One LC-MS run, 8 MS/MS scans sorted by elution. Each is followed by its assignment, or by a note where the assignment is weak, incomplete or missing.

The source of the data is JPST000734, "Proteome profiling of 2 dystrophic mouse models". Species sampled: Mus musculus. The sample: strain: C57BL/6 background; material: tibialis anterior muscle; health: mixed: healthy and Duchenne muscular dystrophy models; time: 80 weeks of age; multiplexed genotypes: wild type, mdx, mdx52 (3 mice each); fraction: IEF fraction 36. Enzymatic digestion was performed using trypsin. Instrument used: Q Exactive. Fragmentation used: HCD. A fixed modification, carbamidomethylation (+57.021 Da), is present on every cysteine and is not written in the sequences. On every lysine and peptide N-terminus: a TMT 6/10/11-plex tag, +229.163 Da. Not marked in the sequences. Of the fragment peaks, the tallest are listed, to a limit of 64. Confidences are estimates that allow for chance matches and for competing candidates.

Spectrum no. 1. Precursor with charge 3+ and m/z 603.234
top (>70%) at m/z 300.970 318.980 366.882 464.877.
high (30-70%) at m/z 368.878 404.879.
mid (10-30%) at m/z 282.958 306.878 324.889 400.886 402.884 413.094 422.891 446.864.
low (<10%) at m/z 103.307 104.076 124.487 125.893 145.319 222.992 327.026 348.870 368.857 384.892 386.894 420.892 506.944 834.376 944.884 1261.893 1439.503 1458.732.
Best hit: no peptide assigned
Observed mass: 1806.680 Da

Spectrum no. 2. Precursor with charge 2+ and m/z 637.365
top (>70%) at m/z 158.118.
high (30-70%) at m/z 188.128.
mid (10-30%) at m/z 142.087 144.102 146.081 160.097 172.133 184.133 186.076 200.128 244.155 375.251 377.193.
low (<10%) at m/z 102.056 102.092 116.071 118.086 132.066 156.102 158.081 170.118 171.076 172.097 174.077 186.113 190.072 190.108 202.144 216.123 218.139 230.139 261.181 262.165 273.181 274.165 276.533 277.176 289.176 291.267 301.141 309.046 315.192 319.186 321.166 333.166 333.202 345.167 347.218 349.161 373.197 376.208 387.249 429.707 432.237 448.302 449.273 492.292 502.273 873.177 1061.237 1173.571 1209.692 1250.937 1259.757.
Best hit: no peptide assigned
Observed mass: 1272.715 Da

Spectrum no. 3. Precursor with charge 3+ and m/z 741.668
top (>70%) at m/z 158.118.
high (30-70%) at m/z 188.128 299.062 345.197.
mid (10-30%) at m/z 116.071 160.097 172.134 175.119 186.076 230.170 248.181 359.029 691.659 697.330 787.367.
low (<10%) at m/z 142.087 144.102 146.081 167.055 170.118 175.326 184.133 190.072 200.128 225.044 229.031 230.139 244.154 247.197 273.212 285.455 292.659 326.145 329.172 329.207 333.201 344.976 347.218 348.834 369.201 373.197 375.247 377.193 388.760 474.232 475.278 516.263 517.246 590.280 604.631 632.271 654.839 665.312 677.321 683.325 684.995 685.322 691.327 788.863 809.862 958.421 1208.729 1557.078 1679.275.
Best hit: unknown
Observed mass: 2221.982 Da

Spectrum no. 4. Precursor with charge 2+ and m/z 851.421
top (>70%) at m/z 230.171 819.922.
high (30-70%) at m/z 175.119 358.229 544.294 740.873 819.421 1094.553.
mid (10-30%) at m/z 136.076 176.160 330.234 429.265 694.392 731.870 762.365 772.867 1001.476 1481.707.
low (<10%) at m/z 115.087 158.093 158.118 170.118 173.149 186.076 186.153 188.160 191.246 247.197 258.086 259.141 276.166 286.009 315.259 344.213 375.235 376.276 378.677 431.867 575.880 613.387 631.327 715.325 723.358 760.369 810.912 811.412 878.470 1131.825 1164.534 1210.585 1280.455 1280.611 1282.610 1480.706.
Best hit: QADSEM[Oxidation]TGYVVTR (0.99)
PTMs: oxidation on M6
Bonds covered: 9 of 12
Observed mass: 1700.827 Da
Order not shown by the fragments: M6-T7, G8-V10
Peak identities: y1 = 175.119 | y2 = 276.166 | y3 = 375.235 | y6 = 694.392 | b1 = 358.229 | b2 = 429.265 | b3 = 544.294 | b4 = 631.327 | b5 = 760.369 | y1-NH3 = 158.093 | y2-NH3 = 259.141 | y8-CH4SO = 878.470 | y10-CH4SO = 1094.553 | y12-CH4SO = 1280.611 | b8-CH4SO = 1001.476 | b9-CH4SO = 1164.534 | a1 = 330.234 | prec-CH4SO^2+ = 819.421 | immonium Y = 136.076 | whole tag = 230.171

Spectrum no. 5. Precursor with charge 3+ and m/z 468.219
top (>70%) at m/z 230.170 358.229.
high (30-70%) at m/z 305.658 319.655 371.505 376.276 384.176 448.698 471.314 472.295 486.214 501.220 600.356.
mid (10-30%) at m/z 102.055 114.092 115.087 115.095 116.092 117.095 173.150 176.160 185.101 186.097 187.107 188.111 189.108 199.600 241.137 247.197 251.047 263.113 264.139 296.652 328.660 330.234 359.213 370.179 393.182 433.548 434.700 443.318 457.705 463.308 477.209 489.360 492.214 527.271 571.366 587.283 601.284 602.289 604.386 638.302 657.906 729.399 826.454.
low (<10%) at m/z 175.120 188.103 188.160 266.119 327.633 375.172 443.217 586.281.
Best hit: no confident match
Observed mass: 1401.635 Da

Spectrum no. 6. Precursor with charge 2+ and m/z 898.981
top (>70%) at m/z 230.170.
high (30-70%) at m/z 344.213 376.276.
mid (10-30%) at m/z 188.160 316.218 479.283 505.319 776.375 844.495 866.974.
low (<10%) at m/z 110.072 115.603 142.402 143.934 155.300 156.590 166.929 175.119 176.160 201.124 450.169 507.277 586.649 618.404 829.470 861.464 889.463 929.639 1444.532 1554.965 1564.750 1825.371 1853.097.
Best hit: NYM[Oxidation]EGLPELEK (0.99)
PTMs: oxidation on M3
Bonds covered: 6 of 10
Observed mass: 1795.947 Da
Order not shown by the fragments: M3-L6, P7-E8
Peak identities: y1 = 376.276 | y2 = 505.319 | y3 = 618.404 | y5 = 844.495 | b1 = 344.213 | b2 = 507.277 | b5-CH4SO = 776.375 | b6-CH4SO = 889.463 | a1 = 316.218 | a2 = 479.283 | whole tag = 230.170

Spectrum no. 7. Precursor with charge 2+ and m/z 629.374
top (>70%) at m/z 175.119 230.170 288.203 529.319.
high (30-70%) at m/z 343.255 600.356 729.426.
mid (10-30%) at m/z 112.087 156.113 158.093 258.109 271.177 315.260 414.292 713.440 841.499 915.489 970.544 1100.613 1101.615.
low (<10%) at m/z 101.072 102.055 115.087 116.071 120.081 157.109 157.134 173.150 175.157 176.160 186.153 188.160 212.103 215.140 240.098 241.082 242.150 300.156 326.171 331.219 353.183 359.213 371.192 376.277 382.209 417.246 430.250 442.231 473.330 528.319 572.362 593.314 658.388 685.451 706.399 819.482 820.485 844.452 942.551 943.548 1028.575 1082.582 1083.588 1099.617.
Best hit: LADALQELR (0.99)
PTMs: only the fixed ones
Bonds covered: 8 of 8
Observed mass: 1256.733 Da
Order not shown by the fragments: none
Peak identities: y1 = 175.119 | y2 = 288.203 | y3 = 417.246 | y5 = 658.388 | y6 = 729.426 | y7 = 844.452 | y8 = 915.489 | b1 = 343.255 | b2 = 414.292 | b3 = 529.319 | b4 = 600.356 | b5 = 713.440 | b6 = 841.499 | b7 = 970.544 | y1-H2O = 157.109 | y1-NH3 = 158.093 | y2-NH3 = 271.177 | a1 = 315.260 | a4 = 572.362 | a7 = 942.551 | int. QE-H2O = 240.098 | int. LQ = 242.150 | int. QE = 258.109 | int. DAL = 300.156 | int. LQE-H2O = 353.183 | int. LQE = 371.192 | int. ALQE = 442.231 | immonium Q = 101.072 | immonium E = 102.055 | immonium R-NH3 = 112.087 | whole tag = 230.170 | a7 13C = 943.548

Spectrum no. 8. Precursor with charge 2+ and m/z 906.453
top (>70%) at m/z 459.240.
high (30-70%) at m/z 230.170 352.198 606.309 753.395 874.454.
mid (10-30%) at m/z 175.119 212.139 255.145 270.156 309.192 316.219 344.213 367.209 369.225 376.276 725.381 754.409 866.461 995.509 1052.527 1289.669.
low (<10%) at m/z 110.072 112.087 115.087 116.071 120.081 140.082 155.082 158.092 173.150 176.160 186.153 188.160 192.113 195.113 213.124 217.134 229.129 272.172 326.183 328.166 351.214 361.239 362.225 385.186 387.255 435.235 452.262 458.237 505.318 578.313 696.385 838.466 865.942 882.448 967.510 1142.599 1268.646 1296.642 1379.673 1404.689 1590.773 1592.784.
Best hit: NDFFLEGPFM[Oxidation]PPR (0.99)
PTMs: oxidation on M10
Bonds covered: 10 of 12
Observed mass: 1810.891 Da
Order not shown by the fragments: F4-L5, P8-F9
Peak identities: y1 = 175.119 | y2 = 272.172 | y3 = 369.225 | b1 = 344.213 | b2 = 459.240 | b3 = 606.309 | b5 = 866.461 | b6 = 995.509 | b7 = 1052.527 | b9 = 1296.642 | y1-NH3 = 158.092 | y2-NH3 = 255.145 | y3-H2O = 351.214 | y3-NH3 = 352.198 | y4-CH4SO = 452.262 | y6-CH4SO = 696.385 | y8-CH4SO = 882.448 | y10-CH4SO = 1142.599 | y11-CH4SO = 1289.669 | y12-CH4SO = 1404.689 | a1 = 316.219 | a3 = 578.313 | a5 = 838.466 | a6 = 967.510 | a9 = 1268.646 | prec-CH4SO^2+ = 874.454 | int. GP = 155.082 | int. PP = 195.113 | immonium R-NH3 = 112.087 | immonium F = 120.081 | whole tag = 230.170